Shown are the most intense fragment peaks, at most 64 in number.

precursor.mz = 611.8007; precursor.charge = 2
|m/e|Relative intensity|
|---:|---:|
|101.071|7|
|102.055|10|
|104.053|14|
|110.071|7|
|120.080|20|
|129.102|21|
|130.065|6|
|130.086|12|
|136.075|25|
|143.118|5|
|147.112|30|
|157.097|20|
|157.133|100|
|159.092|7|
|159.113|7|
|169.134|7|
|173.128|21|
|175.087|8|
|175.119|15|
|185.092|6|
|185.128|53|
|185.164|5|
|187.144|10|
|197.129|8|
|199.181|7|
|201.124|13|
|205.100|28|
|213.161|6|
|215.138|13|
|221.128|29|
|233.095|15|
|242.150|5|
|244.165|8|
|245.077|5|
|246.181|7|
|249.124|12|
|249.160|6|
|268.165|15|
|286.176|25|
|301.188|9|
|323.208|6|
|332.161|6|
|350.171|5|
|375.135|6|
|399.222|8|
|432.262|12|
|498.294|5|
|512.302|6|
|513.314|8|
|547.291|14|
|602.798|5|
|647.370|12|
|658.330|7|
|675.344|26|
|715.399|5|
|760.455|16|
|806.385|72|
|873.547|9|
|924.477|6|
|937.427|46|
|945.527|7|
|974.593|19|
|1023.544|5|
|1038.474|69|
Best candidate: ALTMMQDWVK
ID confidence: secure, 99%
Calculated monoisotopic mass: 1221.5886 Da
Intensity explained: 61%
Bonds covered: 8 of 9
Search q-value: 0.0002
Order not shown by the fragments: A1-L2
Peak labels:
mz,ion
101.071,imm Q
104.053,imm M
129.102,y1-H2O
130.086,y1-NH3
147.112,y1
157.133,a2
159.092,imm W
185.128,b2
187.144,int LT-CO
197.129,int LT-H2O
205.100,int TM-CO
215.138,int LT
233.095,int TM
246.181,y2
268.165,b3-H2O
286.176,b3
375.135,int MQD
432.262,y3
547.291,y4
602.798,prec-H2O²⁺
675.344,y5
806.385,y6
937.427,y7
1038.474,y8

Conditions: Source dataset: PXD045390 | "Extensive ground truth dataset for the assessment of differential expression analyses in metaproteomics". Digestion enzyme: trypsin. Data were collected with HCD fragmentation on Orbitrap Exploris 480.